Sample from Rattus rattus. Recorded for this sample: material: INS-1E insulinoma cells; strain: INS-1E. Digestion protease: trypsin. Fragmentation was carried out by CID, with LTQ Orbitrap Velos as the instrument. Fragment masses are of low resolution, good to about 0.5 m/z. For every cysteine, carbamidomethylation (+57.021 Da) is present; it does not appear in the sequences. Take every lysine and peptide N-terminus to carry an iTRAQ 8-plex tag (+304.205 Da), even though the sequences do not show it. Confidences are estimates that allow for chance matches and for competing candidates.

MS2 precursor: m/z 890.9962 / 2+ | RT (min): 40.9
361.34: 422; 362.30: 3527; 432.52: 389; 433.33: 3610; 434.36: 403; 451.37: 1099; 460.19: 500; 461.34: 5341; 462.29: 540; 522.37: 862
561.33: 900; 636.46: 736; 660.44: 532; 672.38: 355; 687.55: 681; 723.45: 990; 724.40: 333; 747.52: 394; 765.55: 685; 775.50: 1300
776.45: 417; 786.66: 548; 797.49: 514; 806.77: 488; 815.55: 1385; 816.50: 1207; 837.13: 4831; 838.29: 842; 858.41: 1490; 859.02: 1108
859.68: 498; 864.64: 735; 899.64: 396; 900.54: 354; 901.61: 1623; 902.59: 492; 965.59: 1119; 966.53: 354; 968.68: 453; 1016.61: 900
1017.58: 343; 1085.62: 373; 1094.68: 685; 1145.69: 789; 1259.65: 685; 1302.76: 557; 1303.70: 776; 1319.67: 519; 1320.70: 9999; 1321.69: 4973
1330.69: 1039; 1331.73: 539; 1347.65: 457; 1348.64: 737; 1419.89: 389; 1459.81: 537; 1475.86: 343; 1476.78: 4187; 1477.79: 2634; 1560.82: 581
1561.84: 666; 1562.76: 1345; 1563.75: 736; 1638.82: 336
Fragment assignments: y1 +K at 451.37; y2 +A at 522.37; y3 +N at 636.46; y4 +E at 765.55; y5 +V at 864.64; y6 +T at 965.59; y7 +E at 1094.68; y9 +PE at 1320.70; y10 +V at 1419.89; b1 +G at 362.30; b2 +V at 461.34; b4 +PE at 687.55; b5 +E at 816.50; b7 +TV at 1016.61; b8 +E at 1145.69; b9 +N at 1259.65; b10 +A at 1330.69; y4-H2O at 747.52; y9-NH3 at 1303.70; b6-H2O at 899.64; a2 or y1-H2O at 433.33; b2 13C at 462.29; y6 13C at 966.53; b7 13C at 1017.58; y9 13C at 1321.69; b10 13C at 1331.73
Match: GVPEETVENAK (confidence 0.99)
Monoisotopic mass: 1779.9828 Da; Error: -2.8 ppm; Matched intensity: 55%; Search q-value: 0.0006; Stretches of unproven order: P3-E4